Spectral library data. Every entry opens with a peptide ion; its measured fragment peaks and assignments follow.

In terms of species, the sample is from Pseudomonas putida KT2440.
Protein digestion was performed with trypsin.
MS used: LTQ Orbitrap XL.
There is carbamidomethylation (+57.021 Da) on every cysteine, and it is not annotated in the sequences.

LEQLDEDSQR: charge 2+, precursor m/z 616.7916
86.097 99 imm L/I
101.072 42 imm Q
110.072 28
129.102 51
175.119 62 y_1
204.133 7
215.139 90 a_2
243.134 53 b_2
371.193 60 b_3
390.208 24 y_3
486.724 45 y_8-H2O(2+)
634.269 16
749.305 100 y_6
862.390 55 y_7
863.382 24
973.430 19 y_8-NH3
990.450 51 y_8
Certainty: confident

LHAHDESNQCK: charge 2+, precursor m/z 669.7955
129.102 19 y_1-H2O
147.112 11 y_1
166.061 16
223.155 8 a_2
234.124 18
251.149 70 b_2
307.142 41 y_2
359.028 14
361.024 3
572.383 12
613.253 100 y_10(2+)
652.272 13
661.282 20 precursor-NH3(2+)
904.386 17 b_8
1017.400 11 y_8
1032.437 13 b_9
1088.437 51 y_9
Certainty: confident